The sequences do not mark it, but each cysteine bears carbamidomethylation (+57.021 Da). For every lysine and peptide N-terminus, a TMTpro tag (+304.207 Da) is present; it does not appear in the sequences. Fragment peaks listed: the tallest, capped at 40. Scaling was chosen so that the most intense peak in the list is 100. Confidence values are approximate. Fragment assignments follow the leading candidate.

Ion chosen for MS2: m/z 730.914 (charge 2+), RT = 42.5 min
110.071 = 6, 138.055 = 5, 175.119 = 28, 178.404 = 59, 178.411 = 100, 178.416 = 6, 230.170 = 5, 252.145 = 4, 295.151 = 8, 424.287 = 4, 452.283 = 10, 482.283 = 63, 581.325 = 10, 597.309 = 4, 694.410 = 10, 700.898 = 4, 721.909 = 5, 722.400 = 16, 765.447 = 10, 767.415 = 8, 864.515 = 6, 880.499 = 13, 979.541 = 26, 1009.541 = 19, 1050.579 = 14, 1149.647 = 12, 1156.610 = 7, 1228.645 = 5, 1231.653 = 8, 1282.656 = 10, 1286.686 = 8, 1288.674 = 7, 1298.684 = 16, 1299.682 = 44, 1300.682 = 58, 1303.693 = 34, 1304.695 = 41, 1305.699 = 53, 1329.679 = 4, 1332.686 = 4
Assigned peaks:
175.119 → y1
482.283 → y4
597.309 → y5
767.415 → y7
880.499 → y8
1009.541 → y9
452.283 → b1
581.325 → b2
694.410 → b3
765.447 → b4
864.515 → b5
979.541 → b6
1050.579 → b7
1149.647 → b8
295.151 → y2-NH3
424.287 → a1
721.909 → precursor-H2O(2+)
722.400 → precursor-NH3(2+)
110.071 → immonium H
Potential peptides:
1. FELAVDAVHR: 99%
PTMs: only the fixed ones
Chemical formula: C60[13C]7H106N16[15N]2O18
Cleavages seen: 9 of 9
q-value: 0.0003
Source protein: Ataxin-2-like protein (ATXN2L, Q8WWM7)
Taxon: Homo sapiens
Residues the ladder does not order: none

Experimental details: Taxonomy: Homo sapiens. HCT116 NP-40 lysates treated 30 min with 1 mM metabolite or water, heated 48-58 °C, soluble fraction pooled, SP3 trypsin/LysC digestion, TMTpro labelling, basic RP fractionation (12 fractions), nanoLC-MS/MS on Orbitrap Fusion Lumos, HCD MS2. Sample conditions: strain: HCT116; material: cell lysate; extract: soluble fraction after 48-58 °C heat gradient; multiplexed treatments: water control, O-acetyl-ADP-ribose, ADP-ribose, nicotinamide, NAD, AMP (1 mM each). Cleavage enzyme: trypsin. Instrument: Orbitrap Fusion Lumos, HCD.